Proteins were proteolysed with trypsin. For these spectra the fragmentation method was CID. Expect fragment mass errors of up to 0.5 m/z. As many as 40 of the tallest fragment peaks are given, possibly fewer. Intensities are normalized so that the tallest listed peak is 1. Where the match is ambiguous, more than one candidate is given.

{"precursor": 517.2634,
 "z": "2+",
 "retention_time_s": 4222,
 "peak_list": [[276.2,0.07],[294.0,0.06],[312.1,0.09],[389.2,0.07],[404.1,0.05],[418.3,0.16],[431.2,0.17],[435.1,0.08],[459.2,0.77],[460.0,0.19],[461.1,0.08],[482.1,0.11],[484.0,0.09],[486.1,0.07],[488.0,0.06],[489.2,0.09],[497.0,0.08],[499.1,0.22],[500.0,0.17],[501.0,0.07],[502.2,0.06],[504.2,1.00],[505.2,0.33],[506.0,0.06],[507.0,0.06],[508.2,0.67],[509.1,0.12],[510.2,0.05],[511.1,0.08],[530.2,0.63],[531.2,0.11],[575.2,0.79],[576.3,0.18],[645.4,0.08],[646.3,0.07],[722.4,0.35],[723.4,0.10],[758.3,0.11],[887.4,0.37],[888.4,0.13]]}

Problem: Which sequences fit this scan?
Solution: [-17.0265]-QSIFADIEK (almost certain)

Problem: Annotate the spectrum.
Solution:
276.2: y2
389.2: y3
504.2: y4
575.2: y5
722.4: y6
418.3: y7^2+
312.1: b3
459.2: b4
530.2: b5
758.3: b7
887.4: b8
294.0: b3-18
431.2: a4
502.2: a5
508.2: precursor-18^2+
460.0: b4 iso1
505.2: y4 iso1
531.2: b5 iso1
576.3: y5 iso1
723.4: y6 iso1
888.4: b8 iso1

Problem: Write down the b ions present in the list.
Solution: b3, b4, b5, b7 and b8.

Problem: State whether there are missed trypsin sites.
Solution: Zero missed sites.

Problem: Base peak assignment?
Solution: For m/z 504.2, the assignment is y4: the last 4 residues (DIEK), charge 1+.

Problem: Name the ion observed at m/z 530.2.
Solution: m/z 530.2 is b5: the first 5 residues (QSIFA), charge 1+.